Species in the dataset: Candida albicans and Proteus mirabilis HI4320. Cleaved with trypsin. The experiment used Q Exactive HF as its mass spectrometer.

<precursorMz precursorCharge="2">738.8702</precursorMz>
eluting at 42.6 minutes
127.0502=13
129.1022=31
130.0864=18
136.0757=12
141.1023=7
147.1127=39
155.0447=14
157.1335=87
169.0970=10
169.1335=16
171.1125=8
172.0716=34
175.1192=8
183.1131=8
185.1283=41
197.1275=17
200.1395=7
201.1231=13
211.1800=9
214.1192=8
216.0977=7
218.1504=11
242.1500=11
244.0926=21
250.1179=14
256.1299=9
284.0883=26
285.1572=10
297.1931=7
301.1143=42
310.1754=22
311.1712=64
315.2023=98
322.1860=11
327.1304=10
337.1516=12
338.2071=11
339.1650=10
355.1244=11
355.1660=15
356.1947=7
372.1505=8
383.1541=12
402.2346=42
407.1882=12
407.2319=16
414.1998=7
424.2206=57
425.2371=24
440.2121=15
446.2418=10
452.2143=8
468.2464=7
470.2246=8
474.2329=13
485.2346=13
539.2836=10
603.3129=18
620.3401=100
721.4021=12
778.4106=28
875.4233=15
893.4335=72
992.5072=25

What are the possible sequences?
{"ALGNEVN(deam)GTPVNYK": "99%"}

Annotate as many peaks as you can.
y_1-18 at 129.1022, y_1-17 at 130.0864, imm(Y) at 136.0757, y_1 at 147.1127, a_2 at 157.1335, PV-28 internal at 169.1335, LG internal at 171.1125, GN internal at 172.0716, b_2 at 185.1283, PV internal at 197.1275, VN internal at 214.1192, NE-28 internal at 216.0977, b_3 at 242.1500, NE internal at 244.0926, GTP internal at 256.1299, LGN internal at 285.1572, GNE internal at 301.1143, y_2 at 310.1754, PVN internal at 311.1712, b_4-17 at 339.1650, b_4 at 356.1947, y_3-17 at 407.1882, LGNE internal at 414.1998, y_3 at 424.2206, PVNY internal at 474.2329, b_5 at 485.2346, y_5-17 at 603.3129, y_5 at 620.3401, y_7 at 778.4106, y_8-18 at 875.4233, y_8 at 893.4335, y_9 at 992.5072

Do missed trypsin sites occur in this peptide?
Zero missed sites.

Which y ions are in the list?
y1, y2, y3, y5, y7, y8 and y9.